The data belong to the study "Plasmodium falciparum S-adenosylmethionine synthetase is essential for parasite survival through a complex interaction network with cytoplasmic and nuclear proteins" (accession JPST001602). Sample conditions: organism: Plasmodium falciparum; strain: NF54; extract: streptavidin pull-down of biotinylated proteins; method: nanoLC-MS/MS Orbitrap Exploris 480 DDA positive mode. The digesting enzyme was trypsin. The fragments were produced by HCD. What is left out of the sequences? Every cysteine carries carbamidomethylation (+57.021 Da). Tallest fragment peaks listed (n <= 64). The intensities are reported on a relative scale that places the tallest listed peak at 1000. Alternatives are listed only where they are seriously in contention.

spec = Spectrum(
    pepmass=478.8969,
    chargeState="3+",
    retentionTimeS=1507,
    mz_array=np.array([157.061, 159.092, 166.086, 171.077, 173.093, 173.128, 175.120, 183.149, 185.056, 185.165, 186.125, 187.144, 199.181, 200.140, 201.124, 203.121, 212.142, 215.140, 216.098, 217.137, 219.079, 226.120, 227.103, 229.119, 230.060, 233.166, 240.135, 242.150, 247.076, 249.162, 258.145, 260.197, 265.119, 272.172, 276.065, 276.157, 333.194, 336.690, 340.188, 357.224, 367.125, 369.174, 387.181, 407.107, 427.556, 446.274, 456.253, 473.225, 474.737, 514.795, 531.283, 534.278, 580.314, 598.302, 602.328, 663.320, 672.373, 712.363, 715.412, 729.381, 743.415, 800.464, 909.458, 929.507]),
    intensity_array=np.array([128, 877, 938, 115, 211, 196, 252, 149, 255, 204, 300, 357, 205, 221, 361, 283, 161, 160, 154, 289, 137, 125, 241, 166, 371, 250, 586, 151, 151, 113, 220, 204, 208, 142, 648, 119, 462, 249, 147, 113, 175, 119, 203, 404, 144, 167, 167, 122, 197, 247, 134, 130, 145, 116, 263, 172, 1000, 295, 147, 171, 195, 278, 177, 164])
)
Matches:
1) CDMVEKPEIWK [0.99]
Modifications: only the fixed ones; Molecular formula: C63H99N15O19S2; Error: +0.4 ppm; Backbone bonds with an ion: 7 of 10
Fragment matches: immonium W 159.092, b2 276.065, y2 333.194, y5++ 336.690, int. PEI 340.188, b3 407.107, y3 446.274, y7-H2O++ 456.253, prec-NH3+++ 473.225, y8++ 514.795, y9++ 580.314, y5 672.373, y6 800.464, y7 929.507